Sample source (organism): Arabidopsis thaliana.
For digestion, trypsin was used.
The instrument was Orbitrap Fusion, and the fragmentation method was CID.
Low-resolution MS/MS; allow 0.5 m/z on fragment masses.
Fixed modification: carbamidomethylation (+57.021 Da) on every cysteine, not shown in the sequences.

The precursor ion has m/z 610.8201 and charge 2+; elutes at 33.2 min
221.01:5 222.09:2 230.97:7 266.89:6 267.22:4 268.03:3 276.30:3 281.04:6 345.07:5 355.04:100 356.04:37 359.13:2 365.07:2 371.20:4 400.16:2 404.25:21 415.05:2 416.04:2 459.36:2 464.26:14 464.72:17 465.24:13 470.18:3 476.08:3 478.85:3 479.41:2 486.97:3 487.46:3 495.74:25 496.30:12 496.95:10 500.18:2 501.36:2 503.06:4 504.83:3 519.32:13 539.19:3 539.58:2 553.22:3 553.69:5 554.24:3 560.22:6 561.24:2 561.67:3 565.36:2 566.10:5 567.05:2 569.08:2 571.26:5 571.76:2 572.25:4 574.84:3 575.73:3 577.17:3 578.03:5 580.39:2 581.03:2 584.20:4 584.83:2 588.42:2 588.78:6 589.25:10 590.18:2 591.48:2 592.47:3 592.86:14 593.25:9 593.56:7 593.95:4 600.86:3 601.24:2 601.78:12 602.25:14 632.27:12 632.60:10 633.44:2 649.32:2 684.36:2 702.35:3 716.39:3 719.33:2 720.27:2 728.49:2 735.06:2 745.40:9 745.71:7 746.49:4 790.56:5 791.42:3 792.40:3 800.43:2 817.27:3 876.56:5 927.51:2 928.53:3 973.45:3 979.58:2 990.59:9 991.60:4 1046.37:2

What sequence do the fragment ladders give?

The neutral mass calculated from the precursor m/z 610.8201 and charge 2+ is 1219.626 Da.

The y series is read from the C-terminus and starts from water plus a proton (19.018):
y2 276.30: +257.28 = possibly A + W, or C(+57.02) + P, or E + K/Q, or R + T
y3 404.25: +127.95 = K/Q
y4 519.32: +115.07 = D
y5 632.27: +112.95 = L/I
y6 745.40: +113.13 = L/I
y7 876.56: +131.16 = M
y8 990.59: +114.03 = N
Step from the final y ion to the whole peptide (MH+): 230.04 = possibly D + D, or E + T, or M + V

Reading the b ions from the N-terminus, with a proton (1.007) as the start:
b2 230.97: +229.96 = possibly D + D, or E + T, or M + V
b3 345.07: +114.10 = N
b4 476.08: +131.01 = M
b5 589.25: +113.17 = L/I
b6 702.35: +113.10 = L/I
b7 817.27: +114.92 = D
b9 1046.37: +229.10 = possibly D + N, or K/Q + T
The gap from the last b ion to the whole peptide (MH+, less water) is 156.25, which corresponds to R

The complement of y 276.30 lies 101.03 from b 1046.37: T

What the steps support is [229.96]NMLLD(K/Q)TR; they leave the rest open. Read L as L or I.

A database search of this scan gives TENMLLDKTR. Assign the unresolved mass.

- TE: calculated 230.090, observed 229.96
Whole peptide: calculated 1219.623 Da, measured 1219.626.

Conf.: confident, 99%
Fragment assignments: b(2) = 230.97 | y(2) = 276.30 | b(3) = 345.07 | y(3) = 404.25 | b(4) = 476.08 | y(8)(2+) = 495.74 | y(4) = 519.32 | b(5)-H2O = 571.26 | b(5) = 589.25 | b(5) 13C = 590.18 | precursor-H2O(2+) = 601.78 | y(5) = 632.27 | b(6)-H2O = 684.36 | b(6) = 702.35 | y(6) = 745.40 | b(7)-NH3 = 800.43 | b(7) = 817.27 | y(7) = 876.56 | b(8)-H2O = 927.51 | b(8)-NH3 = 928.53 | y(8) = 990.59 | y(8) 13C = 991.60 | b(9) = 1046.37